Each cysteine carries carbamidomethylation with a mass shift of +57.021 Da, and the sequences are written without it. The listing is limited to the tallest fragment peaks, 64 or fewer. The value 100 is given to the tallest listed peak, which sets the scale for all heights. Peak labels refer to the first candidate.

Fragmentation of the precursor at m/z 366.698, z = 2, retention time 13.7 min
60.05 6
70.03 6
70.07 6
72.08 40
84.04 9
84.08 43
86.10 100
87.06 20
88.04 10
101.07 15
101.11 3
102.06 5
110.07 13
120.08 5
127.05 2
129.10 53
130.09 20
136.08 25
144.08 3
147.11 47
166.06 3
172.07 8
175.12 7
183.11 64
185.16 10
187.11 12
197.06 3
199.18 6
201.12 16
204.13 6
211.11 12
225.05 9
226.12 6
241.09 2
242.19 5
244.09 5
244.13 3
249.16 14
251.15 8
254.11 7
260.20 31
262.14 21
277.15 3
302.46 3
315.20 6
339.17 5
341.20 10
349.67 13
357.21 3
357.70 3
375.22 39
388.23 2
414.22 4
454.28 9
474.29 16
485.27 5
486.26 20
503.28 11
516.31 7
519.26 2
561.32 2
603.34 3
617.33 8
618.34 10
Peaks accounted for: y1 (147.11), y2 (262.14), y3 (375.22), y4 (474.29), y5 (561.32), y6 (618.34), b2 (172.07), y1-H2O (129.10), y1-NH3 (130.09), y2-H2O (244.13), y3-H2O (357.21), b3-H2O (241.09), a1 (87.06), a2 (144.08), immonium S (60.05), immonium V (72.08), immonium K-NH3 (84.08), immonium L/I (86.10), immonium D (88.04), immonium K (101.11)
Proposed sequence: NGSVLDK
Assignment confidence: very high
Runners-up: none in contention
Mods: none; Elemental formula: C30H53N9O12; Monoisotopic mass: 731.3814 Da; Explained intensity: 51%; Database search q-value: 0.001; Residues whose order the peaks leave open: none

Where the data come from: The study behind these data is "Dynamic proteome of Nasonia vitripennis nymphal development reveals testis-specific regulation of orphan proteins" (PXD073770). Taxonomy: Nasonia vitripennis. Enzymatic digestion was performed using trypsin. Instrument of acquisition: Q Exactive HF.